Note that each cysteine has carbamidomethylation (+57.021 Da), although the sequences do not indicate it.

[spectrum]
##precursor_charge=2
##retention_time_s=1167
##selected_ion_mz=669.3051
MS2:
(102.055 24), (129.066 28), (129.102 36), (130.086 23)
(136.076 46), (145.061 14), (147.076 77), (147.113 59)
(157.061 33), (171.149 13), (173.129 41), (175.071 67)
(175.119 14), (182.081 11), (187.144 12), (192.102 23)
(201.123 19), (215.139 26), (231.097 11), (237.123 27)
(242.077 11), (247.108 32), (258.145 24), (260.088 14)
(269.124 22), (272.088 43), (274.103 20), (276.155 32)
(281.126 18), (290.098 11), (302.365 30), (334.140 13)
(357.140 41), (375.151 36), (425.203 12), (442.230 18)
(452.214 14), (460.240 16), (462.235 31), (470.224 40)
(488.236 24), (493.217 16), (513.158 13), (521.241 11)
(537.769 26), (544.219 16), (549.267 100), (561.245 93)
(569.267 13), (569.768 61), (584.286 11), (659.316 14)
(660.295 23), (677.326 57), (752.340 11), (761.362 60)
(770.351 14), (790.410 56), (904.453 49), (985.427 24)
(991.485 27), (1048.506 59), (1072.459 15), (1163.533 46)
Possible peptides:
1. SSDGSNIQSWEK, weak, 50%
2. SSDGSNLQSWEK, weak, 50%
Assignments for the leading candidate: 549.267 (y4); 147.076 (a2); 175.071 (b2); 1048.506 (y9); 147.113 (y1); 677.326 (y5); 790.410 (y6); 904.453 (y7); 1163.533 (y10); 272.088 (b3-H2O); 129.102 (y1-H2O); 157.061 (b2-H2O); 276.155 (y2); 462.235 (y3); 991.485 (y8); 258.145 (y2-H2O); 102.055 (E immonium); 660.295 (precursor-H2O²⁺); 130.086 (y1-NH3); 659.316 (y5-H2O); 260.088 (int(SDG)); 145.061 (int(GS)); 242.077 (int(SDG-H2O)); 290.098 (b3)

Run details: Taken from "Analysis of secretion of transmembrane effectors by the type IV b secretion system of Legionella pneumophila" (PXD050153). Sample source (organism): Legionella pneumophila. Digestion was done with trypsin. MS2 spectra: HCD, acquired on Q Exactive.